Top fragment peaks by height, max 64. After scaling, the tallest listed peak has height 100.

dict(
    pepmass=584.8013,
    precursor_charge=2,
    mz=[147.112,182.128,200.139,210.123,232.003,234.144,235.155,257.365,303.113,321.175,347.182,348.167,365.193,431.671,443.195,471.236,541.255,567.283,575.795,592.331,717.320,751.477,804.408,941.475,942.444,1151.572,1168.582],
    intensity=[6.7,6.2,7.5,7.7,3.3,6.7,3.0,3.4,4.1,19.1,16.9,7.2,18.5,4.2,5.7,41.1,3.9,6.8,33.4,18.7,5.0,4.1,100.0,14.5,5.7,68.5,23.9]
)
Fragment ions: 147.112 [y1 +K], 234.144 [y2 +S], 321.175 [y3 +S], 592.331 [y6 +TGI], 804.408 [y8 +PD], 941.475 [y9 +H], 471.236 [y9++], 365.193 [b3 +QVH], 210.123 [b2-H2O], 347.182 [b3-H2O], 348.167 [b3-NH3], 717.320 [b7-H2O], 200.139 [a2], 575.795 [prec-H2O++]
Call: QVHPDTGISSK - 99%
Modified residues: none
Chemical formula: C49H81N15O18
Mass error: -0.3 ppm
Explained intensity: 68%
Neutral mass: 1167.588 Da
Stretches of unproven order: Q1-V2, P4-D5, T6-I8

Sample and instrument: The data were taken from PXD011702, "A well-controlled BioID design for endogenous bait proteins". The sample was sourced from Homo sapiens. Recorded for this sample: strain: HCT116; material: cells; treatment: doxorubicin and biotin; dose: doxorubicin 1 µM; biotin 50 µM; time: 24 h; medium: McCoy's 5A with dialyzed FBS; extract: streptavidin enrichment of biotinylated proteins. Proteins were subjected to digestion with trypsin. Instrument for these spectra: Q Exactive. Fragment peaks have been charge-reduced to 1+ wherever their charge could be determined.